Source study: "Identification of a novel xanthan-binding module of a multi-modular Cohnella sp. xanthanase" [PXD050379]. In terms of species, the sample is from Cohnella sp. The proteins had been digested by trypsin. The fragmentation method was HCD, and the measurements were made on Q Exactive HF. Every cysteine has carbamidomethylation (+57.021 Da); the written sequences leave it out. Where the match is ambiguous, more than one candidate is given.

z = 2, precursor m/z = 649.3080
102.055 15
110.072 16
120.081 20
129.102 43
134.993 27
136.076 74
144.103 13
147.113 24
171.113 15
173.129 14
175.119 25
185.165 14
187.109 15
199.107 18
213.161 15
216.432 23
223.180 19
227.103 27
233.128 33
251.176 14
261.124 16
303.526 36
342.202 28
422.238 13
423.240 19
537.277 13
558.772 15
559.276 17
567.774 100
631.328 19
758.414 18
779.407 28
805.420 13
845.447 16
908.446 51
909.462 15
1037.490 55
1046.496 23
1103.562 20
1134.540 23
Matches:
- YPEEELNTFR - very high
PTMs: none | Molecular formula: C58H84N14O20 | Explained intensity: 55% | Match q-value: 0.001 | Source protein: ABC transporter substrate-binding protein (KB449_22175, A0ABT6TLR7) | Residues: 264-273
Fragment ions:
| m/z | ion |
|---|---|
| 567.77 | y9++ |
| 136.08 | Y immonium |
| 1037.49 | y8 |
| 908.45 | y7 |
| 233.13 | a2 |
| 779.41 | y6 |
| 227.10 | int. PE |
| 175.12 | y1 |
| 1134.54 | y9 |
| 120.08 | F immonium |
| 423.24 | y3 |
| 199.11 | int. PE-CO |
| 559.28 | y9-H2O++ 13C |
| 261.12 | b2 |
| 558.77 | y9-H2O++ |
| 102.06 | E immonium |
| 537.28 | y4 |